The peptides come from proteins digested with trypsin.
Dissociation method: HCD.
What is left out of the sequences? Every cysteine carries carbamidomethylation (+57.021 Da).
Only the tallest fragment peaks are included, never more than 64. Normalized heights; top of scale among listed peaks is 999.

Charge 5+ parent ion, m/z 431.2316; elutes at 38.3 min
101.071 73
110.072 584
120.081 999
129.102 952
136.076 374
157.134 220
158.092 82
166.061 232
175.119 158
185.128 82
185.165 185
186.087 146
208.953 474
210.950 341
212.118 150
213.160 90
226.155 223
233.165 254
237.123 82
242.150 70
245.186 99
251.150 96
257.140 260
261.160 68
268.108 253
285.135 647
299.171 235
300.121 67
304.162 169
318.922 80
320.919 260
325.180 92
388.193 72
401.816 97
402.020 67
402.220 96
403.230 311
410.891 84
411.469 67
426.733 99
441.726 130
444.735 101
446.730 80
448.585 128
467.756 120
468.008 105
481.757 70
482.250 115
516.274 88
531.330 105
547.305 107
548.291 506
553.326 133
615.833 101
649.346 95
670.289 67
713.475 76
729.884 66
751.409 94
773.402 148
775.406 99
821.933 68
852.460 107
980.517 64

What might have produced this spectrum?
1. FHPKPSDLHLQTGYKVER: very high, 99%

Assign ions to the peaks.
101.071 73 Q immonium
110.072 584 H immonium
120.081 999 F immonium
129.102 952 none
136.076 374 Y immonium
157.134 220 none
158.092 82 y1-NH3
166.061 232 none
175.119 158 y1
185.128 82 none
185.165 185 none
186.087 146 none
208.953 474 none
210.950 341 none
212.118 150 none
213.160 90 none
226.155 223 int PK
233.165 254 none
237.123 82 none
242.150 70 int LQ
245.186 99 none
251.150 96 int LH
257.140 260 a2
261.160 68 none
268.108 253 none
285.135 647 b2
299.171 235 none
300.121 67 int PSD
304.162 169 y2
318.922 80 none
320.919 260 none
325.180 92 none
388.193 72 none
401.816 97 y17^5
402.020 67 y17^5 M+1
402.220 96 y17^5 M+2
403.230 311 y3
410.891 84 y10+++
411.469 67 none
426.733 99 y7++
441.726 130 none
444.735 101 none
446.730 80 none
448.585 128 y11+++
467.756 120 none
468.008 105 none
481.757 70 y8-H2O++
482.250 115 y8-NH3++
516.274 88 none
531.330 105 y4
547.305 107 y9++
548.291 506 y14+++
553.326 133 none
615.833 101 y10++
649.346 95 none
670.289 67 none
713.475 76 none
729.884 66 b13++
751.409 94 y6
773.402 148 y13++
775.406 99 none
821.933 68 y14++
852.460 107 y7
980.517 64 y8